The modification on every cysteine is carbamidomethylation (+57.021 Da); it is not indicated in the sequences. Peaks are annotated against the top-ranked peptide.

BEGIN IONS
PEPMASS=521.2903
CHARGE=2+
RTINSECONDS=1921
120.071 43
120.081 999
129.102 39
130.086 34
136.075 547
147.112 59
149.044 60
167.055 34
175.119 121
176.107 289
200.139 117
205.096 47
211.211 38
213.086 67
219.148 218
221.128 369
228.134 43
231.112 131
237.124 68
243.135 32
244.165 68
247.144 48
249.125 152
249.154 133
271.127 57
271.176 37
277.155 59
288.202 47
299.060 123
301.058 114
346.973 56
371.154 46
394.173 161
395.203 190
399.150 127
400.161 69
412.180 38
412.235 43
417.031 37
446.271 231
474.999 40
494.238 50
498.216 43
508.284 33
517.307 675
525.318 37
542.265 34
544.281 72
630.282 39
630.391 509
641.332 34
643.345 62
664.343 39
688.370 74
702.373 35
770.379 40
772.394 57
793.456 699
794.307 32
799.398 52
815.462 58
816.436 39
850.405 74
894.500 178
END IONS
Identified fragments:
120.081,Imm-F
793.456,y7+
517.307,y5+
136.075,Imm-Y
630.391,y6+
221.128,a2+
446.271,y4+
894.500,y8+
394.173,b3-H2O+
249.125,b2+
231.112,b2-H2O+
175.119,y1+
277.155,int YL
288.202,y2+
271.176,y2-NH3+
Match: FTYLASAIR 99%
Modified residues: none
Molecular formula: C49H76N12O13
Precursor mass error: +0.5 ppm
Share of listed intensity explained: 60%
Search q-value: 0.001
Neutral mass: 1040.566 Da

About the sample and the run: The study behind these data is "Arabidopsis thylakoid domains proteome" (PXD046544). The sample was obtained from Arabidopsis thaliana. The sample: strain: Col-0; genotype: wild type; material: thylakoid grana fraction. Peptides were generated by digestion with trypsin. Note that the data were acquired on Q Exactive with HCD fragmentation.